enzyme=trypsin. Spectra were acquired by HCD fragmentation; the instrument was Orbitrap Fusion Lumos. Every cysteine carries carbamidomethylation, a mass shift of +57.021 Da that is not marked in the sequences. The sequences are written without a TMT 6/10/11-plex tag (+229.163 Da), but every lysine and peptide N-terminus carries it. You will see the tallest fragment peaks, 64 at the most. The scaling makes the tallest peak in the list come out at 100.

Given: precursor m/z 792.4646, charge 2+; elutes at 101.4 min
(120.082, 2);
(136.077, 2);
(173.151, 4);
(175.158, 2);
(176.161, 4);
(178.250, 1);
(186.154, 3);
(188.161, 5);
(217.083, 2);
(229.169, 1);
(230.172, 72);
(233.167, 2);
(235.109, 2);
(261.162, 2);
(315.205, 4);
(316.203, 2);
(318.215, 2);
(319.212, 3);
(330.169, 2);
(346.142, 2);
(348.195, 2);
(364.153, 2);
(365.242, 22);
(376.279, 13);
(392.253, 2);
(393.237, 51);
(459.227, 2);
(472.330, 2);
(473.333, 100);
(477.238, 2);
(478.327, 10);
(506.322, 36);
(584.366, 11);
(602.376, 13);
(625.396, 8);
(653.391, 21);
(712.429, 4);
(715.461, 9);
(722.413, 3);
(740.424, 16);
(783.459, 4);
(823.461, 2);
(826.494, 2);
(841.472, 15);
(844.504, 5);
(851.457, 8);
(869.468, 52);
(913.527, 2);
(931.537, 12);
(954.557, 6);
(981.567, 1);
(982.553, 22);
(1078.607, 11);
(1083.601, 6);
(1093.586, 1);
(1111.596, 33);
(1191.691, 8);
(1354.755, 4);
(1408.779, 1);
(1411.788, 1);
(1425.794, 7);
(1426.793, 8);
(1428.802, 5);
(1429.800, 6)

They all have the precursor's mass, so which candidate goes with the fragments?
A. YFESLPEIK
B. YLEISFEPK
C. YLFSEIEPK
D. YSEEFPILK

C; YLFSEIEPK. b and y ions matched: 5 for A, 9 for B, 15 for C and 3 for D.

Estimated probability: 0.99
Explained peaks:
mz,ion
120.082,Imm-F
136.077,Imm-Y
217.083,internal SE
230.172,cleaved tag
233.167,internal LF-28
235.109,internal FS
261.162,internal LF
330.169,internal SEI
346.142,internal FSE-18
348.195,internal LFS
364.153,internal FSE
365.242,a_1
376.279,y_1
393.237,b_1
473.333,y_2
477.238,internal LFSE
478.327,a_2
506.322,b_2
584.366,y_3-18
602.376,y_3
625.396,a_3
653.391,b_3
712.429,a_4
715.461,y_4
722.413,b_4-18
740.424,b_4
783.459,p-18^2
826.494,y_5-18
841.472,a_5
844.504,y_5
851.457,b_5-18
869.468,b_5
913.527,y_6-18
931.537,y_6
954.557,a_6
982.553,b_6
1078.607,y_7
1083.601,a_7
1093.586,b_7-18
1111.596,b_7
1191.691,y_8